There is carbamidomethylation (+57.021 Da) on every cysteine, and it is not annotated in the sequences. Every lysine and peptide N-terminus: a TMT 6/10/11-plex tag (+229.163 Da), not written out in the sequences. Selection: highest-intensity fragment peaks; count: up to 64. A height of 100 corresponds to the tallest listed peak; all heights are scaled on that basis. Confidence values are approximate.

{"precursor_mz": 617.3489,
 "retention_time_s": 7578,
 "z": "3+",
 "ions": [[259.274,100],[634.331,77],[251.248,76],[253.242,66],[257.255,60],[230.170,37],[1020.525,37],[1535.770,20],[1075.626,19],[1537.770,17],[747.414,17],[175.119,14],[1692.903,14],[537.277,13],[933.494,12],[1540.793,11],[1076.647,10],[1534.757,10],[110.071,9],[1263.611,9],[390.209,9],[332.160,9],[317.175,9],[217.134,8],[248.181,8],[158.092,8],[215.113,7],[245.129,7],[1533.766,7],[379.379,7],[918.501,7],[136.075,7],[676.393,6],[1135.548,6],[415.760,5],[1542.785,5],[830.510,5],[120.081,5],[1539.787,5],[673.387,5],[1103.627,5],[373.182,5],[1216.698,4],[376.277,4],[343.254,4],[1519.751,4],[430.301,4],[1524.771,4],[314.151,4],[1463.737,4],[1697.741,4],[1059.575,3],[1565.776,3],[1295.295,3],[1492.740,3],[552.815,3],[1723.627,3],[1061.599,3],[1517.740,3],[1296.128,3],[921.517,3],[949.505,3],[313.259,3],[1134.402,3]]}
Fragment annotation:
ion	m/z
imm F	120.081
y1-NH3	158.092
y1	175.119
y2-NH3	215.113
whole tag	230.170
int. PFS-H2O	314.151
int. PFS	332.160
y4-NH3	373.182
y4	390.209
b3++	415.760
y5	537.277
y6	634.331
y7	747.414
b3	830.510
y8	933.494
y9	1020.525
a5	1075.626
b5	1103.627
y10	1135.548
b6	1216.698
y11	1263.611
Hits:
1) KQDSWLPFSAGR, probability 0.99
Mods: only the fixed ones
Molecular formula: C79[13C]8H134N20[15N]2O22
Backbone bonds with an ion: 9 of 11
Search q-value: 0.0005
Protein: Steroid 21-hydroxylase (MGAL_10B042618, A0A8B6EI42)
Residues: 431-442
Organism: Mytilus galloprovincialis

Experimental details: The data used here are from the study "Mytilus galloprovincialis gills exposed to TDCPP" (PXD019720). The sample material stems from Mytilus galloprovincialis. Experimental condition: run type: fraction series; material: gills; mixed conditions: control, solvent control (acetone) and TDCPP 10 µg/L at 7 and 28 days; extract: high pH reversed-phase peptide fraction; fraction: fraction 8. Digestion protease: trypsin. Instrument: LTQ Orbitrap Elite.